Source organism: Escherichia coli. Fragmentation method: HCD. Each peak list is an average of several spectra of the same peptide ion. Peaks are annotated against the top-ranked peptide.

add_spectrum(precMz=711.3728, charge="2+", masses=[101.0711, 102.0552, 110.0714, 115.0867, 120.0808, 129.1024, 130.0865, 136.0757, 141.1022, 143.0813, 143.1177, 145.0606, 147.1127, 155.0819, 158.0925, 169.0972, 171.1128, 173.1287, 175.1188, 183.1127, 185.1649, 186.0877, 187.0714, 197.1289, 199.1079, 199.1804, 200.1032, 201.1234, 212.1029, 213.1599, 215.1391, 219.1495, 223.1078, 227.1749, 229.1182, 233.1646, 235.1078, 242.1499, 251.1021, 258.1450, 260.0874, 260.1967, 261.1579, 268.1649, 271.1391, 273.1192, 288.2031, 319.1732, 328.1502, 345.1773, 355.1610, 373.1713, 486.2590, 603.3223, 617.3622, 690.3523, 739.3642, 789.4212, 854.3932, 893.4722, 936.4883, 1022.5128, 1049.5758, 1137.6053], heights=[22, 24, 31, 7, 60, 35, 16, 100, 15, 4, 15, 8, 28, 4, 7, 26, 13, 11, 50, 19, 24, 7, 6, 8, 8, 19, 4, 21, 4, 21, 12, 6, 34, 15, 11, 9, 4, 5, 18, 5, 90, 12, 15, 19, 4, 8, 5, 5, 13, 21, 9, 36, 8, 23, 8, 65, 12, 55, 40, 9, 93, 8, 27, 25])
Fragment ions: 175.12 -> y1+ | 319.17 -> y3+ | 603.32 -> y6+ | 690.35 -> y7+ | 789.42 -> y8+ | 936.49 -> y9+ | 1049.58 -> y10+ | 145.06 -> b2+ | 260.09 -> b3+ | 373.17 -> b4+ | 486.26 -> b5+ | 158.09 -> y1-NH3+ | 355.16 -> b4-H2O+ | 345.18 -> a4+ | 273.12 -> int SGQ | 101.07 -> imm Q | 120.08 -> imm F
Top candidate: SGDLLFVSGQVGSR
Match confidence: very strong
Calculated mass: 1420.7310 Da; Share of listed intensity explained: 44%; Backbone bonds with an ion: 9 of 13; Protein's organism: Escherichia coli; Residues whose order the peaks leave open: S1-G2, G9-V11, G12-S13